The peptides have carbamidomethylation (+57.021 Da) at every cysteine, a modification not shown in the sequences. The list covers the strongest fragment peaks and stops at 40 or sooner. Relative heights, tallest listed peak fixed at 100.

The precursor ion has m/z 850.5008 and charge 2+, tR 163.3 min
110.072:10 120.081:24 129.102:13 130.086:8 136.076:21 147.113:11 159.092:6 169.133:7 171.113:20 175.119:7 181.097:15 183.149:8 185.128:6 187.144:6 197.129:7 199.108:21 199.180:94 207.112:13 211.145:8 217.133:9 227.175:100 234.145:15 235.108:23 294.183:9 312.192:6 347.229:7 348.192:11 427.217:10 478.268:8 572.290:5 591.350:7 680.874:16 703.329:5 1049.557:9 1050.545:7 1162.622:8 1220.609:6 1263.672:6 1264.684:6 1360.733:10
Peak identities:
| m/z | ion |
|---|---|
| 147.113 | y1 +K |
| 234.145 | y2 +S |
| 347.229 | y3 +L |
| 478.268 | y4 +M |
| 591.350 | y5 +L |
| 1049.557 | y9 |
| 1162.622 | y10 +I |
| 1263.672 | y11 +T |
| 1360.733 | y12 +P |
| 680.874 | y12^2 |
| 227.175 | b2 +LI |
| 129.102 | y1-H2O |
| 130.086 | y1-NH3 |
| 199.180 | a2 |
| 171.113 | PT-CO internal |
| 181.097 | PT-H2O internal |
| 183.149 | IP-CO internal |
| 199.108 | PT internal |
| 211.145 | IP internal |
| 294.183 | IPT-H2O internal |
| 312.192 | IPT internal |
| 427.217 | PTID internal |
| 1264.684 | y11 isotope |
Putative IDs:
1. LIIPTIDTELLMLSK 0.99
Chemical formula: C78H138N16O23S | Matched intensity: 71% | Cleavages seen: 10 of 14 | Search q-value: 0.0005 | Measured neutral mass: 1698.987 Da | Order taken from the database: D7-L10

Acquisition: The proteins underwent trypsin digestion. Spectra from Q Exactive, fragmentation method HCD.